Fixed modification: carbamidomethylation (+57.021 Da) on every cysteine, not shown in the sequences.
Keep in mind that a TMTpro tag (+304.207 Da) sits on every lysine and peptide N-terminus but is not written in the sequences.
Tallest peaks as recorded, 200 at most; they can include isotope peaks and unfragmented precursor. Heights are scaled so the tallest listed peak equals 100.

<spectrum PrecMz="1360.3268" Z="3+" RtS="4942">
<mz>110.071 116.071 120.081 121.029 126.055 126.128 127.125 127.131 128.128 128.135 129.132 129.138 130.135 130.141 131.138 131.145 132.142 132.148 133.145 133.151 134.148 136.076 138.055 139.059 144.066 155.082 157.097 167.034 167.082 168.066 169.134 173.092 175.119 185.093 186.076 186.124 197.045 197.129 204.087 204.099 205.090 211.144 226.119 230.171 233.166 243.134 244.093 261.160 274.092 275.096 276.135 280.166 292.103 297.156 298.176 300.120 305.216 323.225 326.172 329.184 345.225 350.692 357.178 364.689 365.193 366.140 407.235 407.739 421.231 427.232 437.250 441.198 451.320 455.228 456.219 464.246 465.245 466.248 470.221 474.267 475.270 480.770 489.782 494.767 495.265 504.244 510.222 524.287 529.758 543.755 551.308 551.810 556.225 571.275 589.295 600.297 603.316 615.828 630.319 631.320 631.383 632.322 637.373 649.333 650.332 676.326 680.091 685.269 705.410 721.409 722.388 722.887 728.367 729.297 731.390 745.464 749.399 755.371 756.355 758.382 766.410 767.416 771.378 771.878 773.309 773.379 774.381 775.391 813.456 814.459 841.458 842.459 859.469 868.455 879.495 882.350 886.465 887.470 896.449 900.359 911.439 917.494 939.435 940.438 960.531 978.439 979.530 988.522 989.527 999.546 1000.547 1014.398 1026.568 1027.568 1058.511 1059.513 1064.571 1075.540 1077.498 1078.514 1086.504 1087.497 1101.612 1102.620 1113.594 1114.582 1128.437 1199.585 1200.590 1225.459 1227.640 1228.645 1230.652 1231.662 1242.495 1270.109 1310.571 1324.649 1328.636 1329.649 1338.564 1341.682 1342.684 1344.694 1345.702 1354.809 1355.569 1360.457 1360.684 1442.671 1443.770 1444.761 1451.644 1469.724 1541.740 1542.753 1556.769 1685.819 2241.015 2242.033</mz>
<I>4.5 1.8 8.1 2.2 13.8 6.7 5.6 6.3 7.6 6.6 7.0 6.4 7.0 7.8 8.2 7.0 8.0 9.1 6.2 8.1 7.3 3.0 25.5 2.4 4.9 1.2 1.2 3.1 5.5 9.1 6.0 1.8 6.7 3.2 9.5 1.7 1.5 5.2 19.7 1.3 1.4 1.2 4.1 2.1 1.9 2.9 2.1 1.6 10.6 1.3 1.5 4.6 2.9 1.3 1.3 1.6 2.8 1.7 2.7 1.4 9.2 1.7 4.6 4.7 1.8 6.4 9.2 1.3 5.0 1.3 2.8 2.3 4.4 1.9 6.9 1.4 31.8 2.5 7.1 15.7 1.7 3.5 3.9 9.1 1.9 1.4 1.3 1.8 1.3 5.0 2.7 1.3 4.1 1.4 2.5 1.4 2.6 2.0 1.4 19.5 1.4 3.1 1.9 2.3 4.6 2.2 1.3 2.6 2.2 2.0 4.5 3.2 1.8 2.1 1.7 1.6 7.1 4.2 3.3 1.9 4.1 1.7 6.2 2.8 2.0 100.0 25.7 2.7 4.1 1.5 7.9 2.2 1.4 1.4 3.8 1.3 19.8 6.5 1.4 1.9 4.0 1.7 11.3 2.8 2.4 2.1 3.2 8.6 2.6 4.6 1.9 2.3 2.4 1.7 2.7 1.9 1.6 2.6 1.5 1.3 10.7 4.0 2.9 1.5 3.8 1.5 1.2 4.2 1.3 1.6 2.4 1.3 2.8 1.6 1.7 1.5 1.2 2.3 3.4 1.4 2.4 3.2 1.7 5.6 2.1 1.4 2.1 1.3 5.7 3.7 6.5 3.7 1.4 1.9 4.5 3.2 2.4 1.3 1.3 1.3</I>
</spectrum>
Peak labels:
175.119,y(1)+ +R
345.225,y(3)+ +GL
474.267,y(4)+ +E
589.295,y(5)+ +D
676.326,y(6)+ +S
773.379,y(7)+ +P
886.465,y(8)+ +L
999.546,y(9)+ +L
1113.594,y(10)+ +N
1227.640,y(11)+ +N
1341.682,y(12)+ +N
1469.724,y(13)+ +Q
1556.769,y(14)+ +S
1685.819,y(15)+ +E
2241.015,y(20)+
465.245,b(1)+ +C
729.297,b(3)+ +PS[+79.9663]
939.435,b(5)+ +PL
1086.504,b(6)+ +F
1199.585,b(7)+ +L
1328.636,b(8)+ +E
1442.671,b(9)+ +N
1541.740,b(10)+ +V
755.371,y(7)-H2O+
756.355,y(7)-NH3+
868.455,y(8)-H2O+
1324.649,y(12)-NH3+
631.320,b(3)-H3PO4+
728.367,b(4)-H3PO4+
841.458,b(5)-H3PO4+
988.522,b(6)-H3PO4+
1101.612,b(7)-H3PO4+
1230.652,b(8)-H3PO4+
1344.694,b(9)-H3PO4+
1443.770,b(10)-H3PO4+
437.250,a(1)+
911.439,a(5)+
1058.511,a(6)+
157.097,internal PS-CO
167.082,internal PS-H2O
169.134,internal VP-CO
185.093,internal PS
197.129,internal VP
211.144,internal PL
233.166,internal LF-CO
243.134,internal LE
244.093,internal EN
261.160,internal LF
280.166,internal PSI-H2O
298.176,internal PSI
300.120,internal PSD
326.172,internal PVE
357.178,internal LEN
441.198,internal PVED
456.219,internal NNNL
504.244,internal FLEN
556.225,internal PVEDD
685.269,internal PVEDDE
120.081,Imm-F
305.216,cleaved tag
126.128,reporter ion
127.125,reporter ion
127.131,reporter ion
128.128,reporter ion
128.135,reporter ion
129.132,reporter ion
129.138,reporter ion
130.135,reporter ion
130.141,reporter ion
131.138,reporter ion
131.145,reporter ion
132.142,reporter ion
132.148,reporter ion
133.145,reporter ion
133.151,reporter ion
134.148,reporter ion
466.248,b(1)+ iso1
475.270,y(4)+ iso1
632.322,b(3)-H3PO4+ iso1
774.381,y(7)+ iso1
775.391,y(7)+ iso2
842.459,b(5)-H3PO4+ iso1
887.470,y(8)+ iso1
940.438,b(5)+ iso1
989.527,b(6)-H3PO4+ iso1
1000.547,y(9)+ iso1
1059.513,a(6)+ iso1
1102.620,b(7)-H3PO4+ iso1
1200.590,b(7)+ iso1
1228.645,y(11)+ iso1
1231.662,b(8)-H3PO4+ iso1
1329.649,b(8)+ iso1
1342.684,y(12)+ iso1
1345.702,b(9)-H3PO4+ iso1
1444.761,b(10)-H3PO4+ iso1
1542.753,b(10)+ iso1
2242.033,y(20)+ iso1
Proposed peptides:
1) CPS[+79.9663]PLFLENVPSIPVEDDESQNNNLLPSDEGLR (90%)
Modified residues: phosphorylation on S3
Chemical formula: C166[13C]7H274N43[15N]2O64PS
Precursor mass error: +9.4 ppm
Intensity explained: 63%
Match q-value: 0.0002
Neutral mass: 4077.959 Da

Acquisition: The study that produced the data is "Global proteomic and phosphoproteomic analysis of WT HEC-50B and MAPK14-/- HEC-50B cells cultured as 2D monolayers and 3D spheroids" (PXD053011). The sample was sourced from Homo sapiens. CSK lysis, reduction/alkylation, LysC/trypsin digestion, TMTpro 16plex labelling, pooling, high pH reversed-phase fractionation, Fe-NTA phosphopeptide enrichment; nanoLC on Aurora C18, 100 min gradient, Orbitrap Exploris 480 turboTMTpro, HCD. Sample conditions: strain: HEC-50B; material: cells; time: 12 days culture; extract: phosphopeptides (Fe-NTA enrichment); mixed conditions: wild type and MAPK14 knockout, 2D monolayer and 3D spheroid; fraction: 3. Digestion of the proteins employed trypsin. Acquisition: HCD on Orbitrap Exploris 480.